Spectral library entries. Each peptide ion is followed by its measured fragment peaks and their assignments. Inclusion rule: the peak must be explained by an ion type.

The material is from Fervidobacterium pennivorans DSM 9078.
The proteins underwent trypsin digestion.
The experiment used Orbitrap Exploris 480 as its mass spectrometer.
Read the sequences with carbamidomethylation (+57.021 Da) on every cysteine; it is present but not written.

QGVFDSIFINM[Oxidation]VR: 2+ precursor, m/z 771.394
120.081   999 = immonium F
158.093   89 = a2+
168.077   157 = b2-H2O+
175.119   214 = y1+
186.087   426 = b2+
257.162   142 = a3+
267.146   107 = b3-H2O+
268.129   177 = b3-NH3+
285.155   479 = b3+
529.242   159 = b5-H2O+
530.230   118 = b5-NH3+
535.263   140 = y4+
584.351   94 = y5-CH4SO+
648.350   192 = y5+
707.369   98 = y12++
731.423   408 = y6-CH4SO+
762.387   178 = p-H2O++
795.419   561 = y6+
908.502   107 = y7+
931.537   443 = y8-CH4SO+
995.535   234 = y8+
1046.561   265 = y9-CH4SO+
1110.566   235 = y9+
1193.634   485 = y10-CH4SO+
ID confidence: 0.99

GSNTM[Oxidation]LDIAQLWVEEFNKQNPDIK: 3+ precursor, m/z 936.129
120.081   451 = immonium F
129.102   999 = y1-H2O+
130.086   283 = y1-NH3+
147.113   573 = y1+
159.091   670 = immonium W
260.197   955 = y2+
313.187   290 = int(IAQ)
342.141   259 = b4-H2O+
360.151   275 = b4+
428.216   272 = int(DIAQ)
454.260   250 = y4-H2O+
472.278   737 = y4+
489.176   220 = b5-H2O+
586.321   326 = y5+
714.376   341 = y6+
842.469   225 = y7+
880.457   229 = y14++
880.960   272 = y14++ iso1
944.486   190 = y15++
956.516   396 = y8+
979.997   421 = y16++
980.506   720 = y16++ iso1
1036.546   355 = y17++
1094.064   422 = y18++
1103.569   454 = y9+
1150.608   484 = y19++
1232.611   373 = y10+
1361.672   705 = y11+
1460.749   658 = y12+
1646.836   515 = y13+
ID confidence: 0.99

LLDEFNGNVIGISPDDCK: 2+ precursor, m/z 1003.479
120.081   68 = immonium F
129.102   69 = y1-H2O+
147.112   53 = y1+
199.180   229 = a2+
227.175   141 = b2+
229.118   55 = int(LD)
245.076   140 = int(DE)
277.118   32 = int(EF)
307.143   330 = y2+
328.115   40 = int(PDD)
342.202   168 = b3+
358.160   87 = int(LDE)
385.182   30 = int(NGNV)
392.144   77 = int(DEF)
422.169   148 = y3+
443.251   37 = a4+
471.246   81 = b4+
488.139   43 = int(PDDC)
505.230   58 = int(LDEF)
537.197   69 = y4+
616.238   83 = y5-H2O+
634.248   726 = y5+
703.269   102 = y6-H2O+
721.280   999 = y6+
732.355   32 = b6+
789.377   35 = b7+
834.362   110 = y7+
873.374   59 = y8-H2O+
886.391   68 = b8-NH3+
891.385   743 = y8+
903.417   38 = b8+
985.462   111 = b9-NH3+
1103.536   133 = y10+
1217.584   60 = y11+
1274.603   165 = y12+
1371.621   32 = y13-NH3+
1388.648   141 = y13+
1535.717   71 = y14+
1779.773   37 = y16+
ID confidence: 0.99